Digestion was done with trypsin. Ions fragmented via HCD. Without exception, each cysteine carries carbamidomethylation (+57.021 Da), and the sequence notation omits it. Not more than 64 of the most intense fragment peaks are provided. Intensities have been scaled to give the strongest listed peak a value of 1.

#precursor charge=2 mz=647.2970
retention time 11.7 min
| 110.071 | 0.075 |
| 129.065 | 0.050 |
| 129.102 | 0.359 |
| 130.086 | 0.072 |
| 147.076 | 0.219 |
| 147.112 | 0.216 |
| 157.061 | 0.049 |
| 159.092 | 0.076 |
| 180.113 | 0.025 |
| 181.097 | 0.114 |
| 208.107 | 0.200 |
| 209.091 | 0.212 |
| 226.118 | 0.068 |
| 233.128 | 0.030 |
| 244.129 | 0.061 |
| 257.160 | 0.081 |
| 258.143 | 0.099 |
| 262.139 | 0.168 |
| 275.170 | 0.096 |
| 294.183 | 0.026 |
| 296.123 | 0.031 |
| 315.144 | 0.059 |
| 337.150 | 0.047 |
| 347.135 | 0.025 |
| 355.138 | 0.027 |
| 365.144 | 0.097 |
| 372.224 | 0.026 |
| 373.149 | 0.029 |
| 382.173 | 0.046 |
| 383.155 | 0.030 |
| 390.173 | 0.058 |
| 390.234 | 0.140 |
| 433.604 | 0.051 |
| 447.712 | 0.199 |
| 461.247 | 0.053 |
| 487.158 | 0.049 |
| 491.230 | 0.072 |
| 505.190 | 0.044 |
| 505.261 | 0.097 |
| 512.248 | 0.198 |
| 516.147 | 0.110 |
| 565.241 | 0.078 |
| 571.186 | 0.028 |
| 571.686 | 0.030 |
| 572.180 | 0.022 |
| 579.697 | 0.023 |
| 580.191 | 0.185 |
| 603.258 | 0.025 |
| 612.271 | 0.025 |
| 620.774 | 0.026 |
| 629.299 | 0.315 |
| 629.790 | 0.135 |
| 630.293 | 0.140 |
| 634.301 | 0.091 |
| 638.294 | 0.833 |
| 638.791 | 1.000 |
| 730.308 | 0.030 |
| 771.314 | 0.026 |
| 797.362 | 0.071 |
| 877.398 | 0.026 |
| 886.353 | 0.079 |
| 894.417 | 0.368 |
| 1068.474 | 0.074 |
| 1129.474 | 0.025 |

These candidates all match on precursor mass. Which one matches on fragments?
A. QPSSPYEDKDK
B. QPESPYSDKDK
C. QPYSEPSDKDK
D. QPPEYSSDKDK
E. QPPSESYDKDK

Option A. Looking at matched b and y ions, we get 11 for A, 6 for B, 6 for C, 6 for D and 6 for E.

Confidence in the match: 90%
Fragment matches: {"147.112": "y1", "262.139": "y2", "390.234": "y3", "505.261": "y4", "634.301": "y5", "797.362": "y6", "894.417": "y7", "447.712": "y7²⁺", "491.230": "y8²⁺", "1068.474": "y9", "226.118": "b2", "129.102": "y1-H2O", "130.086": "y1-NH3", "244.129": "y2-H2O", "372.224": "y3-H2O", "877.398": "y7-NH3", "208.107": "b2-H2O", "209.091": "b2-NH3", "296.123": "b3-NH3", "382.173": "b4-H2O", "383.155": "b4-NH3", "886.353": "b8-H2O", "1129.474": "b10-H2O", "565.241": "b10-H2O²⁺", "638.294": "parent-H2O²⁺", "638.791": "parent-NH3²⁺", "505.190": "internal PYED"}